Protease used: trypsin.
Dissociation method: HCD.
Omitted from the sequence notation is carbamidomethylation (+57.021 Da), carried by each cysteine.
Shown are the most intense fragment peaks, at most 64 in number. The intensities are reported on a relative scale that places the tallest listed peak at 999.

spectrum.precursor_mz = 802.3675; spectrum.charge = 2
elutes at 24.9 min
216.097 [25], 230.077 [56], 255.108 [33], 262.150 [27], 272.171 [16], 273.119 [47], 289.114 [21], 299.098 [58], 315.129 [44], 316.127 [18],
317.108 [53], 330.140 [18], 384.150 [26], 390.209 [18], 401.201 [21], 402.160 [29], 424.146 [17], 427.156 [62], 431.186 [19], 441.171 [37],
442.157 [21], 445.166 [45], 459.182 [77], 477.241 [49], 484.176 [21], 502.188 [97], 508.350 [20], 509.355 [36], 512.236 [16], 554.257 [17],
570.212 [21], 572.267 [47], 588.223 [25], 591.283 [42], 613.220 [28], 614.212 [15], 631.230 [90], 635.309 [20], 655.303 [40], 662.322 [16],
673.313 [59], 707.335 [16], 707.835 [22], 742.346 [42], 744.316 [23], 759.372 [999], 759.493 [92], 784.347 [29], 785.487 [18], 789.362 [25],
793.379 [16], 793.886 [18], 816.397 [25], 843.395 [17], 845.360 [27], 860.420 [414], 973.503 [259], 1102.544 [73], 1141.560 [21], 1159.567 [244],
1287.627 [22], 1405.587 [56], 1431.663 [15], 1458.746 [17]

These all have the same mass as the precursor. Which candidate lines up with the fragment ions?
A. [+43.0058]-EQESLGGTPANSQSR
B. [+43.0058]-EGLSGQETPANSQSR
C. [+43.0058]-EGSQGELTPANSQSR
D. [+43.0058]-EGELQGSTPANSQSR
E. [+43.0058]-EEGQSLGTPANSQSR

The answer is [+43.0058]-EGSQGELTPANSQSR, option C.

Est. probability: 99%
Marked peaks: 262.150 -> y2, 390.209 -> y3, 477.241 -> y4, 591.283 -> y5, 662.322 -> y6, 759.372 -> y7, 860.420 -> y8, 973.503 -> y9, 1102.544 -> y10, 1159.567 -> y11, 1287.627 -> y12, 230.077 -> b2, 317.108 -> b3, 445.166 -> b4, 502.188 -> b5, 631.230 -> b6, 744.316 -> b7, 845.360 -> b8, 742.346 -> y7-17, 843.395 -> y8-17, 1141.560 -> y11-18, 635.309 -> y12-18^2, 707.335 -> y14-18^2, 707.835 -> y14-17^2, 299.098 -> b3-18, 427.156 -> b4-18, 484.176 -> b5-18, 613.220 -> b6-18, 289.114 -> a3, 216.097 -> internal SQ, 255.108 -> internal GSQ-18, 273.119 -> internal GSQ, 315.129 -> internal QGE, 330.140 -> internal NSQ, 401.201 -> internal GELT, 402.160 -> internal SQGE